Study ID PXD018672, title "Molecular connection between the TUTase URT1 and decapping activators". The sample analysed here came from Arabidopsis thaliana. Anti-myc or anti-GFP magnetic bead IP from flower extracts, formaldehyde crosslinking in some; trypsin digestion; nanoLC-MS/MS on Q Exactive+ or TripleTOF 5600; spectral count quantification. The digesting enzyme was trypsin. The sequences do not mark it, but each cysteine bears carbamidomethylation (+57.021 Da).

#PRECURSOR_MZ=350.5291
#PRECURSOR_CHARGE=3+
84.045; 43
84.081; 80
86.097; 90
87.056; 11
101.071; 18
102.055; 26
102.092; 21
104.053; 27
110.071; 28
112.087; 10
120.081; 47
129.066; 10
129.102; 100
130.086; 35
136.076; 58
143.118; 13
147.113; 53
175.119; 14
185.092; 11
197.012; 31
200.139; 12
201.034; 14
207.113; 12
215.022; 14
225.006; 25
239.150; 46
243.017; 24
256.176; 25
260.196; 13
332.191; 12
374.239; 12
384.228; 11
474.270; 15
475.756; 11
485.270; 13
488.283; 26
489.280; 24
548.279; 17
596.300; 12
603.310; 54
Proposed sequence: VRYEQNLK (0.99)
Formula: C46H76N14O14; Calculated monoisotopic mass: 1048.5665 Da; Mass error: -1.0 ppm; Intensity explained: 59%; Bonds covered: 6 of 7; Neutral mass: 1048.565 Da
Annotated peaks: 84.05 imm E-H2O, 84.08 imm K-NH3, 86.10 imm L/I, 87.06 imm N, 101.07 imm Q, 102.06 imm E, 112.09 imm R-NH3, 129.10 y1-H2O, 130.09 y1-NH3, 136.08 imm Y, 147.11 y1, 239.15 b2-NH3, 256.18 b2, 260.20 y2, 374.24 y3, 475.76 y7^2, 485.27 y4-NH3, 548.28 b4